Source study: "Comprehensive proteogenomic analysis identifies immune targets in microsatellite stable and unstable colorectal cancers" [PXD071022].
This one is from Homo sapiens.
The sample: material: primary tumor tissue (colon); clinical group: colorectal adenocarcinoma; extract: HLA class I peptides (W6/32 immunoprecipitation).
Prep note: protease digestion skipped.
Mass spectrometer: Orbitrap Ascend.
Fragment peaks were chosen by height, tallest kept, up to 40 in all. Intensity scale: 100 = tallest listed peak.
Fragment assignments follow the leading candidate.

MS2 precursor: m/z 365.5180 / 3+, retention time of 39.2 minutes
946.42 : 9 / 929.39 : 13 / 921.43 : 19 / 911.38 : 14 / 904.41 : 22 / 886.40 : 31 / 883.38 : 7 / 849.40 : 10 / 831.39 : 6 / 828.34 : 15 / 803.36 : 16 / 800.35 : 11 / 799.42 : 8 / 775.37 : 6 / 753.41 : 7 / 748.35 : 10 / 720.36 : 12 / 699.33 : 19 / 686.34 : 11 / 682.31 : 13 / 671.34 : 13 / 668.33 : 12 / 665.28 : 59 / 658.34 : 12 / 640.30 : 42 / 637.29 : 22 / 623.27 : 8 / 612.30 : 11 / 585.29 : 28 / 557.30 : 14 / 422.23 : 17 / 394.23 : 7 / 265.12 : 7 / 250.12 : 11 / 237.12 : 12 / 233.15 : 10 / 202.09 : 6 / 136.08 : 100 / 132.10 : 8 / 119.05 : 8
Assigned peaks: y1 (132.10) | imm. Y (136.08) | y2 (233.15) | a2 (250.12) | int. ARGH (422.23) | a6 (671.34) | b6-17 (682.31) | b6 (699.33) | y7-18 (799.42) | b8-17 (946.42)
Call: NYARGHYTI (0.90)
Calculated monoisotopic mass: 1093.5305 Da
Error: +1.5 ppm
Cleavages seen: 3 of 8
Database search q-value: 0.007
Observed mass: 1093.532 Da
Order taken from the database: N1-H6